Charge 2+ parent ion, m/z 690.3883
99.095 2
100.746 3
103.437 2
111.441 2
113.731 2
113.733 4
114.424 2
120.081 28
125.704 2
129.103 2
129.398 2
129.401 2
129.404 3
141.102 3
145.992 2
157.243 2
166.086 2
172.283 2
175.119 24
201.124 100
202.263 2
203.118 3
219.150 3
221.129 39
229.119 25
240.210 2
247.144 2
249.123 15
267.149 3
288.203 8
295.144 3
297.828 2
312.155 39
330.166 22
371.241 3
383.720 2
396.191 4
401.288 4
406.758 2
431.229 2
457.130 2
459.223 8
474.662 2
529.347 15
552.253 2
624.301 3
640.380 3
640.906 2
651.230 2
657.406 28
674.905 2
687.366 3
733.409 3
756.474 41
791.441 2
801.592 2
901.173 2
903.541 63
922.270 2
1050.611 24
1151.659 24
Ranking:
1) DITFFVQQLLR (very high)
Mods: none | Elemental formula: C65H102N16O17 | Calculated mass: 1378.7609 Da | Mass error: +0.8 ppm | Intensity explained: 86% | Backbone bonds with an ion: 9 of 10 | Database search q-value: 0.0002 | Order not shown by the fragments: D1-I2
Assignments: 175.119 [y1]; 288.203 [y2]; 401.288 [y3]; 529.347 [y4]; 657.406 [y5]; 756.474 [y6]; 903.541 [y7]; 1050.611 [y8]; 1151.659 [y9]; 229.119 [b2]; 330.166 [b3]; 624.301 [b5]; 640.380 [y5-NH3]; 312.155 [b3-H2O]; 459.223 [b4-H2O]; 201.124 [a2]; 219.150 [internal FV-CO]; 221.129 [internal TF-CO]; 247.144 [internal FV]; 249.123 [internal TF]; 267.149 [internal FF-CO]; 295.144 [internal FF]; 396.191 [internal TFF]; 120.081 [F immonium]

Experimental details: The proteins had been digested by trypsin. Instrument = Q Exactive.